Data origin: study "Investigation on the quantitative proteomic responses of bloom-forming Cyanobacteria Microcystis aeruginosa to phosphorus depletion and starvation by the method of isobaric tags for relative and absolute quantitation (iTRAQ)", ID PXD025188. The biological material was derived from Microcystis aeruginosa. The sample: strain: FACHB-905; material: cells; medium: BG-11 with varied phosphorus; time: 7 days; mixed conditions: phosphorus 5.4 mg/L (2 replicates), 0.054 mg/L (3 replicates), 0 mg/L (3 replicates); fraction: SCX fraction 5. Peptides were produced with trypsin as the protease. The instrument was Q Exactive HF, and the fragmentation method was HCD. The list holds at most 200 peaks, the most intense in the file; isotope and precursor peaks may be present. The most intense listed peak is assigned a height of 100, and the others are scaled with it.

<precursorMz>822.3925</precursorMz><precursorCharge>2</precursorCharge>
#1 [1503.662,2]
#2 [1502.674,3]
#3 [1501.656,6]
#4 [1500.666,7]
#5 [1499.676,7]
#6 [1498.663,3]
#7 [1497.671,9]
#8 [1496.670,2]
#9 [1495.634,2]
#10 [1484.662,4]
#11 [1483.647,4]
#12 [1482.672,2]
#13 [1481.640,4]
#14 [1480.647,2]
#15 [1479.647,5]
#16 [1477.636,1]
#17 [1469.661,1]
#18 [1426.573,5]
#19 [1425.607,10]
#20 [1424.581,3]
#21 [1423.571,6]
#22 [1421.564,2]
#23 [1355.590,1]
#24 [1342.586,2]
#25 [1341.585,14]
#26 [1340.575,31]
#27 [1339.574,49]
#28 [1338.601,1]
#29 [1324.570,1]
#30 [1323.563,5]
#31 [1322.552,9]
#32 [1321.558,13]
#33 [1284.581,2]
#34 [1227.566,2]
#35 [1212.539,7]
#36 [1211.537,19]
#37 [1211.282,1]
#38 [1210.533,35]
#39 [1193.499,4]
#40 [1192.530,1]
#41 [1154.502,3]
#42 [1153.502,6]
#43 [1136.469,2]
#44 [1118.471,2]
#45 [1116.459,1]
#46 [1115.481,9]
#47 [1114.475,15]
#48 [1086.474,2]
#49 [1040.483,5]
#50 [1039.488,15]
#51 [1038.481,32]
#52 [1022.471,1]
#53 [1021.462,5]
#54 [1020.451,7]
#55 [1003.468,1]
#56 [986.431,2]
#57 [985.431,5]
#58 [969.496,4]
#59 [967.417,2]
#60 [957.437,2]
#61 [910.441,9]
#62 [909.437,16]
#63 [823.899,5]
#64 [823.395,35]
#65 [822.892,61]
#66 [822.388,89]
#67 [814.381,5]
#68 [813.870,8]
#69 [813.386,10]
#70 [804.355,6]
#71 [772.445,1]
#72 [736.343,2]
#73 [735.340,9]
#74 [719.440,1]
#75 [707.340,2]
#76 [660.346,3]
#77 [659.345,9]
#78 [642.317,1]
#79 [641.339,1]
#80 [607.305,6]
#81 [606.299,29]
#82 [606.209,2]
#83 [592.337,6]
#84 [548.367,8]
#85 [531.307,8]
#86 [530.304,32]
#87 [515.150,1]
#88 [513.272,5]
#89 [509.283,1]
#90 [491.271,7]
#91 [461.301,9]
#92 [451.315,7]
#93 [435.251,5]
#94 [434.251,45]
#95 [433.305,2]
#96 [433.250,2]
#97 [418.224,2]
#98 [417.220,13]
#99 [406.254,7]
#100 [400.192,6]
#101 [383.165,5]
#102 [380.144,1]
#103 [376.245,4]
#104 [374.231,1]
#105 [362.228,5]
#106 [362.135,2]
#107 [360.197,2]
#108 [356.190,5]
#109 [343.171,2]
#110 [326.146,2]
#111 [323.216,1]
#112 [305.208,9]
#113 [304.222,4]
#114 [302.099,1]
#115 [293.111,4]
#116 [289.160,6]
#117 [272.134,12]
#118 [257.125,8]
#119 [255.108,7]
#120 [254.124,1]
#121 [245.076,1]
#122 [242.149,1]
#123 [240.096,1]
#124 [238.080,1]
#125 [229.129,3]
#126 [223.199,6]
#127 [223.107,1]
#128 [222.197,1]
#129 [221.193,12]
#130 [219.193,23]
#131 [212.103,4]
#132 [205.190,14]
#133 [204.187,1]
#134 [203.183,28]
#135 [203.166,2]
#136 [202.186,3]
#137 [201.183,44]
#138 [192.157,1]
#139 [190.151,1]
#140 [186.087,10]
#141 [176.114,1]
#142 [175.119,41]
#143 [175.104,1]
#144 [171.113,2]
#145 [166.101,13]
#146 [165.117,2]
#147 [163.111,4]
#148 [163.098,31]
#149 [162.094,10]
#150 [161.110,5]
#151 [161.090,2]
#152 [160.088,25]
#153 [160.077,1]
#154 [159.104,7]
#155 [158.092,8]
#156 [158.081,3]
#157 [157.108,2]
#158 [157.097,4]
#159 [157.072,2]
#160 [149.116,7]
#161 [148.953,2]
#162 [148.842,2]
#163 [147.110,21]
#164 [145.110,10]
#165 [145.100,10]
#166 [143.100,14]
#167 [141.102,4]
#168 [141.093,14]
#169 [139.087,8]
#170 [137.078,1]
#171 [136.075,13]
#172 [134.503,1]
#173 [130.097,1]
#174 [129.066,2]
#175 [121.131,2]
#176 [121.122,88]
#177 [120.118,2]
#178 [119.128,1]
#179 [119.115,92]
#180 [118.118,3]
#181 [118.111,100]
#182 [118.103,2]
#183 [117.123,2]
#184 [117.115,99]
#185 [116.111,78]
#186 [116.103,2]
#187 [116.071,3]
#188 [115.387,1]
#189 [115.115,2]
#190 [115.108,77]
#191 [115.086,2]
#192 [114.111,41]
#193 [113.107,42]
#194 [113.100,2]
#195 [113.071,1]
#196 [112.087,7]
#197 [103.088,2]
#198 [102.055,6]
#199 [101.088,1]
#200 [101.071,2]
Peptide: [+304.2054]-EGDESYELGANR
Confidence: 99%
Modifications: an iTRAQ 8-plex tag on the N-terminus; Monoisotopic mass: 1642.7741 Da; Mass error: -2.2 ppm; Matched intensity: 65%; Bond coverage: 10 of 11; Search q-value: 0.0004; Source protein: Putative restriction endonuclease domain-containing protein (MAE_38720, B0JPX0); Position in protein: 94-105; Species: Microcystis aeruginosa; Observed mass: 1642.770 Da; Residues whose order the peaks leave open: S5-Y6
Interpreted peaks: imm(E) = 102.055; imm(R-NH3) = 112.087; reporter ion = 113.107; reporter ion = 114.111; reporter ion = 115.108; reporter ion = 115.115; reporter ion = 116.103; reporter ion = 116.111; reporter ion = 117.115; reporter ion = 118.103; reporter ion = 118.111; reporter ion = 118.118; reporter ion = 119.115; reporter ion = 120.118; reporter ion = 121.122; imm(Y) = 136.075; imm(Y) 13C = 137.078; y1-H2O = 157.108; y1-NH3 = 158.092; y1 = 175.119; internal LGA = 242.149; y2-NH3 = 272.134; y2 = 289.160; internal GDE = 302.099; whole tag = 305.208; y3-NH3 = 343.171; internal LGAN = 356.190; y3 = 360.197; internal ESY-H2O = 362.135; internal ESY = 380.144; y4-NH3 = 400.192; a1 = 406.254; y4 = 417.220; y4 13C = 418.224; b1 = 434.251; b1 13C = 435.251; b2 = 491.271; y5-NH3 = 513.272; y5 = 530.304; y5 13C = 531.307; b3 = 606.299; b3 13C = 607.305; y6-H2O = 641.339; y6-NH3 = 642.317; y6 = 659.345; y6 13C = 660.346; b4 = 735.340; b4 13C = 736.343; b5-H2O = 804.355; precursor-H2O^2+ = 813.386; precursor-NH3^2+ = 813.870; precursor^2+ = 822.388; precursor^2+ 13C = 822.892; precursor^2+ 13C2 = 823.395; precursor^2+ 13C3 = 823.899; y8 = 909.437; y8 13C = 910.441; a6 = 957.437; b6-H2O = 967.417; b6 = 985.431; b6 13C = 986.431; y9 = 1038.481; y9 13C = 1039.488; y9 13C2 = 1040.483; b7 = 1114.475; b7 13C = 1115.481; y10-NH3 = 1136.469; y10 = 1153.502; y10 13C = 1154.502; y11-H2O = 1192.530; y11-NH3 = 1193.499; y11 = 1210.533; y11 13C = 1211.537; y11 13C2 = 1212.539; b8 = 1227.566; b9 = 1284.581; b11 = 1469.661